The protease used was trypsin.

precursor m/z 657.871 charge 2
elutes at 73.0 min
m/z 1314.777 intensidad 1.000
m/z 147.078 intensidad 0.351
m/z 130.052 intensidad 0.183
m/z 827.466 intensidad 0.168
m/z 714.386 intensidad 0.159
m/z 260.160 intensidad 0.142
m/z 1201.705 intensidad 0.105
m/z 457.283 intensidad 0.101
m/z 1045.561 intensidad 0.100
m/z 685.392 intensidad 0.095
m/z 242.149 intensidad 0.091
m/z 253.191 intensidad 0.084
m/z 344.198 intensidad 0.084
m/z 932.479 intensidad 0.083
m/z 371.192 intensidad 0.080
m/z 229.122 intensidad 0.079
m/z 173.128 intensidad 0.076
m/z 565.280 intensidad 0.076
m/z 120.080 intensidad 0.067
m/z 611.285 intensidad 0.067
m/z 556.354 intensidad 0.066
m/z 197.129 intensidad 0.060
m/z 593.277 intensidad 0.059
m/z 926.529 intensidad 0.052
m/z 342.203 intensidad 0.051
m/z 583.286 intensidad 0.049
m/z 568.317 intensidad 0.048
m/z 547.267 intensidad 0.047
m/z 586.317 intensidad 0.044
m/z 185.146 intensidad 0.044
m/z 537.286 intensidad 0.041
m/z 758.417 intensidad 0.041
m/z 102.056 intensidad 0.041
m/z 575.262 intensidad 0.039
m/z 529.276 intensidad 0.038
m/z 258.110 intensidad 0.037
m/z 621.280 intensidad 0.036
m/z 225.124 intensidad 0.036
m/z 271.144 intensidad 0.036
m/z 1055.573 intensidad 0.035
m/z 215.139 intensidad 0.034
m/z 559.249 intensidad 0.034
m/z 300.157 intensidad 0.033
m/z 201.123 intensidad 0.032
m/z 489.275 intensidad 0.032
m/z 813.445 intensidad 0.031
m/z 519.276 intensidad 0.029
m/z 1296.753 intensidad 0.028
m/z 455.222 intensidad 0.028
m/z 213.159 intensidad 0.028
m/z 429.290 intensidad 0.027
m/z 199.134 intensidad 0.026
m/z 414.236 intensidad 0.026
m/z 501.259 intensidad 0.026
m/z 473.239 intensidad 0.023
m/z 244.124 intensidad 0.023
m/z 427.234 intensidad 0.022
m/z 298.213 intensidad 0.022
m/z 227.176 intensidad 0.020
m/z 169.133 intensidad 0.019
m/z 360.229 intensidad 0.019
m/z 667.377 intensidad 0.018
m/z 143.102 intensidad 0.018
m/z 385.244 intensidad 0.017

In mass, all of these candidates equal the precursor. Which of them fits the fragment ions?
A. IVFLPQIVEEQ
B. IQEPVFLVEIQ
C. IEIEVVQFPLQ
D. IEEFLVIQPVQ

Option B: IQEPVFLVEIQ. Totals of matched b and y ions: 3 for A, 8 for B, 3 for C and 1 for D.

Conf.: firm, 99%
Fragment ions:
147.078,y1
130.052,y1-NH3
827.466,b7
714.386,b6
260.160,y2
457.283,PVFL internal
685.392,PVFLVE internal
242.149,b2
344.198,PVF internal
371.192,b3
120.080,F immonium
926.529,b8
342.203,LVE internal
102.056,E immonium
225.124,b2-NH3
1055.573,b9
473.239,EPVF internal
360.229,VFL internal